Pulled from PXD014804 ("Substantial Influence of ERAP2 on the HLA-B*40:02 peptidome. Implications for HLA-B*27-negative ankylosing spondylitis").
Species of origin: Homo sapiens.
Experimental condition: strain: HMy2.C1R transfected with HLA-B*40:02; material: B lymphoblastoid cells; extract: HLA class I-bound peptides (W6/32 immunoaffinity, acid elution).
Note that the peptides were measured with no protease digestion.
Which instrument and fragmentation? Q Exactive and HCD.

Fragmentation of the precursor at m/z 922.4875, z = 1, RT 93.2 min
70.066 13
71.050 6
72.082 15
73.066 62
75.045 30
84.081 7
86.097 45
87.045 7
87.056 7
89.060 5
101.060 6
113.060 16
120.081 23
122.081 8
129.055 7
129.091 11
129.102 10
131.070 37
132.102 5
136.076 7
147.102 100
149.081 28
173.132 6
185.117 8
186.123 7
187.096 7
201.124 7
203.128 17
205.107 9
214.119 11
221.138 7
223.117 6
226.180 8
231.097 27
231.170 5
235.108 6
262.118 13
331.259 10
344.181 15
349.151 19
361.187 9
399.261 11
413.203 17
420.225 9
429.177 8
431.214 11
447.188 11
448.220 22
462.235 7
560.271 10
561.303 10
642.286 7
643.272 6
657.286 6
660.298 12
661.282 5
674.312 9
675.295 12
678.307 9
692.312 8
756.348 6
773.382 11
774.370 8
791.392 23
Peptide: TEISFNVL
Posterior probability: 99%
Mods: none
Molecular formula: C42H67N9O14
Mass error: -0.6 ppm
Explained intensity: 35%
Organism: Homo sapiens
Measured neutral mass: 921.480 Da
Residues the ladder does not order: T1-E2, F5-N6
Peak identities: {"72.082": "imm V", "86.097": "imm L/I", "87.056": "imm N", "120.081": "imm F", "132.102": "y(1)", "231.097": "b(2)", "231.170": "y(2)", "344.181": "b(3)", "349.151": "int(SFN)", "361.187": "int(FNV)", "413.203": "b(4)-H2O", "431.214": "b(4)", "448.220": "int(SFNV)", "462.235": "int(ISFN)", "560.271": "b(5)-H2O", "561.303": "y(5)-H2O", "674.312": "b(6)-H2O", "675.295": "b(6)-NH3", "773.382": "b(7)-H2O", "774.370": "b(7)-NH3", "791.392": "b(7)"}